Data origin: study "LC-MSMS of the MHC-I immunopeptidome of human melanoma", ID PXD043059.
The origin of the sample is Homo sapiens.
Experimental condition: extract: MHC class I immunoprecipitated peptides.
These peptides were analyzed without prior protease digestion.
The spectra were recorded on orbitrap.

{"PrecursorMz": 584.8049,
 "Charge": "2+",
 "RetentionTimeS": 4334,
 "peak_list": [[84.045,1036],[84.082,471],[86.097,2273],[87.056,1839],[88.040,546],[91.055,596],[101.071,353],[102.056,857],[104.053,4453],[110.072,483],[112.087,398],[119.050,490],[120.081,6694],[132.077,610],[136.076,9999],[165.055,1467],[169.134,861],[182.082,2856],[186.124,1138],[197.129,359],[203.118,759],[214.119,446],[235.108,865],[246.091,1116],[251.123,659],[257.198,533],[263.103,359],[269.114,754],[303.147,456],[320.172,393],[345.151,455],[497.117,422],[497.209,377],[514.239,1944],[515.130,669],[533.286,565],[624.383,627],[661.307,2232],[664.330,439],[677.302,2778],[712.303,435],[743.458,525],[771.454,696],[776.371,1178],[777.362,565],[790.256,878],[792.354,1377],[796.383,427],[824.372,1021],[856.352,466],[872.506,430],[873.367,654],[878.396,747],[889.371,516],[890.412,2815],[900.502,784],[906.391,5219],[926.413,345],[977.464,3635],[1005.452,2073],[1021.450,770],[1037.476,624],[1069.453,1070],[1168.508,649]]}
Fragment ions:
| m/z | ion |
|---|---|
| 182.082 | y1 +Y |
| 269.114 | y2 +S |
| 624.383 | b6 |
| 771.454 | b7 +F |
| 900.502 | b8 +E |
| 743.458 | a7 |
| 872.506 | a8 |
| 84.045 | imm E-H2O |
| 86.097 | imm L/I |
| 102.056 | imm E |
| 112.087 | imm R-NH3 |
| 120.081 | imm F |
| 136.076 | imm Y |
Proposed peptide: RLLGPSFESY
Estimated probability: 90%
Modifications: none; Precursor error: +2.4 ppm; Intensity explained: 34%; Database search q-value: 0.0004; Residues whose order the peaks leave open: R1-S6